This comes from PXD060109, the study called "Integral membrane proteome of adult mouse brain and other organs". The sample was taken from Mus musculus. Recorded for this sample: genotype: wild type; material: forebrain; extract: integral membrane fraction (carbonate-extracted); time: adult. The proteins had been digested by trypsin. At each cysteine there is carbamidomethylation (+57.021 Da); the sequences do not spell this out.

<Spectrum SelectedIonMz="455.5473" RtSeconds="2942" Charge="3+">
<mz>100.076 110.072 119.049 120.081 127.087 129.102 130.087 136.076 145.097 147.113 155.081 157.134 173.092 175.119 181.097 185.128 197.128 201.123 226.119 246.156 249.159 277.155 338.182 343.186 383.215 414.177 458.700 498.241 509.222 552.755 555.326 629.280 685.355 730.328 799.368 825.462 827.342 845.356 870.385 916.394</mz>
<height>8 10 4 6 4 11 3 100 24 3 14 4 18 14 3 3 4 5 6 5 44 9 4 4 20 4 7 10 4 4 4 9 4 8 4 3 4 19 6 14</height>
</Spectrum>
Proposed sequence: YLATAS[+27.9949]TMDHAR - 90%
Precursor error: +0.7 ppm
Explained intensity: 79%
Cleavages seen: 10 of 11
Species: Mus musculus
Observed mass: 1363.620 Da
Peaks accounted for:
  110.072 H immonium
  136.076 Y immonium
  145.097 int(AT-CO)
  155.081 int(AT-H2O)
  157.134 int(LA-CO)
  173.092 int(AT)
  175.119 y1
  185.128 int(LA)
  246.156 y2
  249.159 a2
  277.155 b2
  383.215 y3
  414.177 y7-H2O(2+)
  458.700 y8(2+)
  498.241 y4
  509.222 y9(2+)
  629.280 y5
  730.328 y6
  827.342 y7-H2O
  845.356 y7
  916.394 y8